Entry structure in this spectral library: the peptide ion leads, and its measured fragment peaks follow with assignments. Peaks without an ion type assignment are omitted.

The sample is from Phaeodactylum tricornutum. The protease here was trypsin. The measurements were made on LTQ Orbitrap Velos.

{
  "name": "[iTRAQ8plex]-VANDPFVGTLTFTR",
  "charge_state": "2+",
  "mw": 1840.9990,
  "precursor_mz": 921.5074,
  "msms": [[112.087, 23, "immonium R-17"], [158.092, 32, "y1-17"], [175.119, 180, "y1"], [217.133, 109, "internal-PF-28"], [245.128, 126, "internal-PF"], [249.123, 35, "internal-TF"], [259.139, 52, "y2-17"], [276.167, 35, "y2"], [344.195, 52, "internal-PFV"], [360.156, 32, "internal-DPF"], [376.282, 112, "a1"], [404.277, 452, "b1"], [406.208, 39, "y3-17"], [423.234, 46, "y3"], [475.314, 103, "b2"], [502.263, 42, "internal-PFVGT"], [524.282, 52, "y4"], [589.358, 67, "b3"], [637.364, 48, "y5"], [704.383, 212, "b4"], [738.409, 26, "y6"], [795.437, 117, "y7"], [894.508, 57, "y8"], [948.505, 61, "b6"], [1041.565, 24, "y9"], [1120.608, 63, "y10-18"], [1121.607, 76, "y10-17"], [1138.625, 999, "y10"], [1253.661, 27, "y11"], [1367.677, 40, "y12"], [1438.732, 131, "y13"]]
}
Match probability: 99%

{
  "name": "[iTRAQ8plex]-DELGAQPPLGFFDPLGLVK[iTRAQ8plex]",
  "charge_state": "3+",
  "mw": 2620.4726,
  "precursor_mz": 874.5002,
  "msms": [[101.071, 20, "immonium Q"], [129.066, 23, "internal-GA"], [177.102, 19, "internal-GF-28"], [183.149, 87, "internal-PL-28"], [205.098, 30, "internal-GF"], [211.144, 61, "internal-PL"], [268.166, 84, "internal-PLG"], [305.212, 38, "whole tag"], [308.197, 88, "internal-PPL"], [326.170, 18, "internal-DPL"], [365.218, 134, "internal-PPLG"], [381.251, 28, "internal-PLGL"], [383.193, 25, "internal-DPLG"], [420.237, 94, "b1"], [451.316, 232, "y1"], [465.817, 130, "y6^2"], [480.316, 34, "internal-PLGLV"], [512.284, 46, "internal-PPLGF"], [549.280, 86, "b2"], [550.384, 201, "y2"], [659.357, 20, "internal-PPLGFF"], [662.363, 113, "b3"], [663.466, 69, "y3"], [677.330, 51, "internal-PLGFFD"], [719.386, 114, "b4"], [720.488, 262, "y4"], [790.422, 251, "b5"], [833.575, 58, "y5"], [852.504, 261, "y13^2"], [890.485, 127, "a6"], [900.473, 27, "b6-18"], [918.480, 999, "b6"], [930.625, 425, "y6"], [1015.531, 30, "b7"], [1045.654, 107, "y7"], [1192.722, 55, "y8"], [1225.679, 46, "b9"], [1282.702, 40, "b10"], [1396.827, 27, "y10"], [1397.828, 29, "y10 13C"], [1429.770, 26, "b11"], [1509.884, 23, "y11"], [1606.955, 22, "y12"], [1691.866, 45, "b13"]]
}
Match probability: 99%